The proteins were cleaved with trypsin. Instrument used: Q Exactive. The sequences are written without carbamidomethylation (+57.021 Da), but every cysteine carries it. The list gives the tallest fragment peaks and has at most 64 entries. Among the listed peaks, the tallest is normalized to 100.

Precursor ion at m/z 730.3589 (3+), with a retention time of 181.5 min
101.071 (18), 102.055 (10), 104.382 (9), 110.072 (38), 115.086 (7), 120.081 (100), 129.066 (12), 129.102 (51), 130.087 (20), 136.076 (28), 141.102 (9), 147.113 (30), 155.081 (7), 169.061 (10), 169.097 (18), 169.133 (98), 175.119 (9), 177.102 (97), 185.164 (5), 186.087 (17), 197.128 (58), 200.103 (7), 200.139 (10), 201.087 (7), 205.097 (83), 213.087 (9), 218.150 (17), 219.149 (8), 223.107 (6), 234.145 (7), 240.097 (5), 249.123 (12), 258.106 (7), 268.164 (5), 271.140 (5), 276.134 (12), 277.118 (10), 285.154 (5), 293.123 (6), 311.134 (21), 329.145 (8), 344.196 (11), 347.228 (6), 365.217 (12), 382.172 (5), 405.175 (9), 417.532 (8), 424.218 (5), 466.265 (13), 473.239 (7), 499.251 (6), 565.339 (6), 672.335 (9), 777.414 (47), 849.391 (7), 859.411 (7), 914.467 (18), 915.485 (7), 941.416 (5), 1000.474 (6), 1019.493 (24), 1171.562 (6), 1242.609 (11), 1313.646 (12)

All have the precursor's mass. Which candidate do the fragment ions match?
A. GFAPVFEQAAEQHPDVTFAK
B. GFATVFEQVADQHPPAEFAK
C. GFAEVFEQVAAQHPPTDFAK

It is A, GFAPVFEQAAEQHPDVTFAK. Match counts for b and y ions: 13 for A, 5 for B and 6 for C.

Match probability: 99%
Peaks accounted for:
101.07	Q immonium
102.06	E immonium
110.07	H immonium
120.08	F immonium
129.10	y1-H2O
130.09	y1-NH3
141.10	internal-AP-CO
147.11	y1
169.10	internal-AP
169.13	internal-PV-CO
177.10	a2
197.13	internal-PV
200.10	internal-QA
200.14	y2-H2O
201.09	internal-AE
205.10	b2
213.09	internal-PD
218.15	y2
240.10	internal-EQ-H2O
249.12	internal-TF
258.11	internal-EQ
268.16	internal-APV
271.14	internal-QAA
276.13	b3
277.12	internal-FE
311.13	internal-EQA-H2O
329.15	internal-EQA
344.20	internal-PVF
365.22	y3
405.18	internal-FEQ
466.27	y4
473.24	internal-PVFE
565.34	y5
672.34	internal-PVFEQA
777.41	y7
859.41	y15++
914.47	y8
1171.56	y10
1242.61	y11
1313.65	y12